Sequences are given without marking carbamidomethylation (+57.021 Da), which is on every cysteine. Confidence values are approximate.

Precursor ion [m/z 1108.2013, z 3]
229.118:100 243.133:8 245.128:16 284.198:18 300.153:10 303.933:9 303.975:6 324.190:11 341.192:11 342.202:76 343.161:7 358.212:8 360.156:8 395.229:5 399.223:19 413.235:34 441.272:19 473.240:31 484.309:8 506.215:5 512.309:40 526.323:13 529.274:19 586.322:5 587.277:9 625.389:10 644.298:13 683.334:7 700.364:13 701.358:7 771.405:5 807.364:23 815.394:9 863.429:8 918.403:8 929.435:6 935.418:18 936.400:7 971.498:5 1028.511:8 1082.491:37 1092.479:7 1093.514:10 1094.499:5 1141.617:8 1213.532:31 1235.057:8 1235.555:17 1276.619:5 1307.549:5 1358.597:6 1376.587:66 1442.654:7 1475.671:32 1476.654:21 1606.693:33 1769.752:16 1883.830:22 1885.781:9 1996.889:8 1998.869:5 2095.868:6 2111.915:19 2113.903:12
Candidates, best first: {"VEIVAINDPFIDLNYMVYMFQYDSTHGK": "99%"}
PTMs: none
Formula: C153H224N34O45S2
Theoretical neutral mass: 3321.5726 Da
Error: +2.8 ppm
Explained intensity: 74%
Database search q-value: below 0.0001
Stretches of unproven order: V1-E2, N7-D8, P9-I11, S24-T25, H26-K28
Interpreted peaks:
341.192	y3
529.274	y5
644.298	y6
807.364	y7
935.418	y8
1082.491	y9
1213.532	y10
1376.587	y11
1475.671	y12
1606.693	y13
1769.752	y14
1883.830	y15
1996.889	y16
2111.915	y17
1235.057	y20++
229.118	b2
342.202	b3
441.272	b4
512.309	b5
625.389	b6
918.403	y8-NH3
1358.597	y11-H2O
324.190	b3-H2O
484.309	a5
243.133	internal-EI
245.128	internal-PF
284.198	internal-IVA
343.161	internal-IND
358.212	internal-PFI
360.156	internal-DPF
473.240	internal-DPFI
586.322	internal-PFIDL
700.364	internal-PFIDLN
1235.555	y20++ 13C

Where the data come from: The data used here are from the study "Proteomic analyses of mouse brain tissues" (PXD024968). Sample origin: Mus musculus. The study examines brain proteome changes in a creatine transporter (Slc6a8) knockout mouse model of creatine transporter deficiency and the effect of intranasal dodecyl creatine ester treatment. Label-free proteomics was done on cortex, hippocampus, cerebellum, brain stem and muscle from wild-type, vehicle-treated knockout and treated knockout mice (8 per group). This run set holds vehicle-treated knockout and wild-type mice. Cleavage enzyme: trypsin. Fragmentation: HCD; instrument: Q Exactive HF.